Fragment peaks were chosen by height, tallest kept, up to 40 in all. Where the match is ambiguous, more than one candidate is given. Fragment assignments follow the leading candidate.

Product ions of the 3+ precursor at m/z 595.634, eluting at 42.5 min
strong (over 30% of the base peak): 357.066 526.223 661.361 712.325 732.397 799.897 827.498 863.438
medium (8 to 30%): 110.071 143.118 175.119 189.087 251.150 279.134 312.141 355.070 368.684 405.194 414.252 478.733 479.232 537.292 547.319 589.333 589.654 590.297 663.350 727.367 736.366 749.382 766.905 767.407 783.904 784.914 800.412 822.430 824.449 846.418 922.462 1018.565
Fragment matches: 175.119 (y1), 547.319 (y5), 661.361 (y6), 732.397 (y7), 863.438 (y8), 537.292 (y10++), 799.897 (y15++), 712.325 (b7), 922.462 (b9), 846.418 (y8-NH3), 526.223 (PQDAN internal)
Top hit: VSPQDANPLMANGTLTR, probability 90%
Modifications: none; Cleavages seen: 7 of 16; Precursor neutral mass: 1783.880 Da; Residues whose order the peaks leave open: V1-S2, P3-N7, P8-L9, G13-T16

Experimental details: Sample species: Homo sapiens. Digestion enzyme: trypsin. The technique used to fragment the peptides was HCD.